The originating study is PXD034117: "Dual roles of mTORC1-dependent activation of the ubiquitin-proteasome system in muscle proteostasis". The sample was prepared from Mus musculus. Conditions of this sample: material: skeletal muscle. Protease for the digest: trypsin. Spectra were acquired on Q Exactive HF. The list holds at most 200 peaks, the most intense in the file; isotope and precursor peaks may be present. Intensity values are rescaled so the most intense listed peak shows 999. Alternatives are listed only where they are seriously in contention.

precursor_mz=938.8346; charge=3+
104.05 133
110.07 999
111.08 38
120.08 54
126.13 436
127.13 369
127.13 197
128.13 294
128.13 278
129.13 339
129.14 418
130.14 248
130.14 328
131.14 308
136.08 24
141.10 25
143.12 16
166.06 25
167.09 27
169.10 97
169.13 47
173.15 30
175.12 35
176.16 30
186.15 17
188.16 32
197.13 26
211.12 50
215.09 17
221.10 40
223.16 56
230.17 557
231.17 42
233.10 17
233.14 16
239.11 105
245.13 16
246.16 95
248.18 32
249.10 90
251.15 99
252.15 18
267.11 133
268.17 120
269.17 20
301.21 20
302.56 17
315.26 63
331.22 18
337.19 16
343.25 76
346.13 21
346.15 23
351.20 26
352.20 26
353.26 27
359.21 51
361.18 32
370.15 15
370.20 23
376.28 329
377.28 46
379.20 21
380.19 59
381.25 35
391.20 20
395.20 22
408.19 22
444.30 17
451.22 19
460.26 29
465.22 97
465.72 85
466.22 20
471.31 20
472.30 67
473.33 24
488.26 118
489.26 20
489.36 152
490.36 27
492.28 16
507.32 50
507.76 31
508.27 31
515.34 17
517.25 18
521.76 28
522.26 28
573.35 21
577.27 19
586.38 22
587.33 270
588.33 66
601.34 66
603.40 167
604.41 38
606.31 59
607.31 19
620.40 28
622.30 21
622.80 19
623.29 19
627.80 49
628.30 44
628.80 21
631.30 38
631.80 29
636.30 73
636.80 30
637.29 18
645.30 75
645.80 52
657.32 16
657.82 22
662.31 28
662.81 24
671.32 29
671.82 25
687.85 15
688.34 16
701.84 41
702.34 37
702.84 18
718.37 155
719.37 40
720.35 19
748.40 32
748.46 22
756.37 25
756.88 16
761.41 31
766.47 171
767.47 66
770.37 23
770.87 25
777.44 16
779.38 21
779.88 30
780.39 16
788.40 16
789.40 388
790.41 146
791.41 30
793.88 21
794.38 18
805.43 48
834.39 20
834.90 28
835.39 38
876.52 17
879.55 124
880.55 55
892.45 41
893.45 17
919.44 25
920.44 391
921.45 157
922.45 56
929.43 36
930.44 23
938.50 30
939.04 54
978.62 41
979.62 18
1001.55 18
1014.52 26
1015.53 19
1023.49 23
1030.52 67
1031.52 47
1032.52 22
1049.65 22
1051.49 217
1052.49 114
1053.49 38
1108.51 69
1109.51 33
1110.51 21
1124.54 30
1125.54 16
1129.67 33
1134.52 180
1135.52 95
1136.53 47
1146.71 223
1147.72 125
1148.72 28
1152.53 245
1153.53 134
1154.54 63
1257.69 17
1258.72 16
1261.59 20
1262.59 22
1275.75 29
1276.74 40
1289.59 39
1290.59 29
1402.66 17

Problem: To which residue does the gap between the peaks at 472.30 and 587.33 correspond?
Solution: The gap equals 115.03 and corresponds to aspartate (D), which has a residue mass of 115.03.

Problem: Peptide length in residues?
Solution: A total of 20 residues.

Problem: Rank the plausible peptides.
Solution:
1. (tmt)-IEDMAMMTHLHEPAVLYNLK(tmt)	firm, 99%

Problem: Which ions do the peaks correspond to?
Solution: y1 = 376.28 | y2 = 489.36 | y3 = 603.40 | y4 = 766.47 | y5 = 879.55 | y6 = 978.62 | y7 = 1049.65 | y8 = 1146.71 | y9 = 1275.75 | b1 = 343.25 | b2 = 472.30 | b3 = 587.33 | b4 = 718.37 | b5 = 789.40 | b6 = 920.44 | b7 = 1051.49 | b8 = 1152.53 | b9 = 1289.59 | b9 2+ = 645.30 | b10 2+ = 701.84 | b11 2+ = 770.37 | b12 2+ = 834.90 | y3-NH3 = 586.38 | y9-NH3 = 1258.72 | b8-H2O = 1134.52 | b9-H2O 2+ = 636.30 | a1 = 315.26 | a2 = 444.30 | a5 = 761.41 | a6 = 892.45 | a7 = 1023.49 | a8 = 1124.54 | a9 = 1261.59 | int. PA-CO = 141.10 | int. PA = 169.10 | int. TH-CO = 211.12 | int. MT-H2O = 215.09 | int. TH-H2O = 221.10 | int. HL-CO = 223.16 | int. MT = 233.10 | int. TH = 239.11 | int. HE-H2O = 249.10 | int. HL = 251.15 | int. HE = 267.11 | int. PAV = 268.17 | int. THL = 352.20 | int. MTH = 370.15 | int. LHE = 380.19 | int. PAVL = 381.25 | int. LYN = 391.20 | int. THLH = 489.26 | int. HLHE = 517.25 | imm(M) = 104.05 | imm(H) = 110.07 | imm(Y) = 136.08 | tag ion = 230.17 | tag reporter = 126.13 | tag reporter = 127.13 | tag reporter = 127.13 | tag reporter = 128.13 | tag reporter = 128.13 | tag reporter = 129.13 | tag reporter = 129.14 | tag reporter = 130.14 | tag reporter = 130.14 | tag reporter = 131.14 | imm(H) M+1 = 111.08 | tag ion M+1 = 231.17 | int. HL M+1 = 252.15 | int. PAV M+1 = 269.17 | y1 M+1 = 377.28 | y2 M+1 = 490.36 | b3 M+1 = 588.33 | y3 M+1 = 604.41 | b9-H2O 2+ M+1 = 636.80 | b9-H2O 2+ M+2 = 637.29 | b9 2+ M+1 = 645.80 | b10 2+ M+1 = 702.34 | b10 2+ M+2 = 702.84 | b4 M+1 = 719.37 | y4 M+1 = 767.47 | b11 2+ M+1 = 770.87 | b5 M+1 = 790.41 | b5 M+2 = 791.41 | b12 2+ M+1 = 835.39 | y5 M+1 = 880.55 | a6 M+1 = 893.45 | b6 M+1 = 921.45 | b6 M+2 = 922.45 | y6 M+1 = 979.62 | b7 M+1 = 1052.49 | b7 M+2 = 1053.49 | a8 M+1 = 1125.54 | b8-H2O M+1 = 1135.52 | b8-H2O M+2 = 1136.53 | y8 M+1 = 1147.72 | y8 M+2 = 1148.72 | b8 M+1 = 1153.53 | b8 M+2 = 1154.54 | a9 M+1 = 1262.59 | b9 M+1 = 1290.59

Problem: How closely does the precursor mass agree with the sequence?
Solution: The computed m/z is 938.8301; the error is therefore +4.8 ppm.

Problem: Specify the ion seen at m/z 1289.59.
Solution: m/z 1289.59 represents b9, namely the first 9 residues (IEDMAMMTH), charge 1+.

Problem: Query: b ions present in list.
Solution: b1, b2, b3, b4, b5, b6, b7, b8, b9, b10, b11 and b12.